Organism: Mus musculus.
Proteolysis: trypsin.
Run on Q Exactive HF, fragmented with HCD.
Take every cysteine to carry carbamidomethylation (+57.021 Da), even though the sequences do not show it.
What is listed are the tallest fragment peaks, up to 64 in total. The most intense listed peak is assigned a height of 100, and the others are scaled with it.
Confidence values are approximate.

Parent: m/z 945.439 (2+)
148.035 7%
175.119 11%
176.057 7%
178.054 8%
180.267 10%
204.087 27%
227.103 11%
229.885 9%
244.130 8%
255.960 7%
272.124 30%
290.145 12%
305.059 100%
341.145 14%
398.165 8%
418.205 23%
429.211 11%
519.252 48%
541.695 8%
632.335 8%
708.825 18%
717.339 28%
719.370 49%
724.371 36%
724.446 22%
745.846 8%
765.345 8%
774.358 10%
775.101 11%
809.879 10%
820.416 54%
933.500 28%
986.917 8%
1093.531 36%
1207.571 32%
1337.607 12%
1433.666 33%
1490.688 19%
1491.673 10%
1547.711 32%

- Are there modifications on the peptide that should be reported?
  None.

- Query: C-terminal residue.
  R, that is, arginine.

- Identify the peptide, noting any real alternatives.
  DGVAGGPENCLTSLTQDR (0.99)

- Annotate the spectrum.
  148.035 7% n/a
175.119 11% y1+
176.057 7% n/a
178.054 8% n/a
180.267 10% n/a
204.087 27% n/a
227.103 11% int(PE)
229.885 9% n/a
244.130 8% a3+
255.960 7% n/a
272.124 30% b3+
290.145 12% y2+
305.059 100% n/a
341.145 14% int(PEN)
398.165 8% int(GPEN)
418.205 23% y3+
429.211 11% n/a
519.252 48% y4+
541.695 8% n/a
632.335 8% y5+
708.825 18% y12-NH3++
717.339 28% y12++
719.370 49% y6+
724.371 36% n/a
724.446 22% n/a
745.846 8% y13++
765.345 8% n/a
774.358 10% y14++
775.101 11% n/a
809.879 10% y15++
820.416 54% y7+
933.500 28% y8+
986.917 8% n/a
1093.531 36% y9+
1207.571 32% y10+
1337.607 12% n/a
1433.666 33% y12+
1490.688 19% y13+
1491.673 10% n/a
1547.711 32% y14+

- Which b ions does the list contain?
  b3.

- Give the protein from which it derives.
  Adhesion G protein-coupled receptor B1 (Adgrb1, Q3UHD1), residues 238 to 255.

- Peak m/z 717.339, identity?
  The m/z 717.339 peak is y12++, meaning the last 12 residues (PENCLTSLTQDR), charge 2+.

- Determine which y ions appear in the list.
  y1, y2, y3, y4, y5, y6, y7, y8, y9, y10, y12, y13, y14 and y15.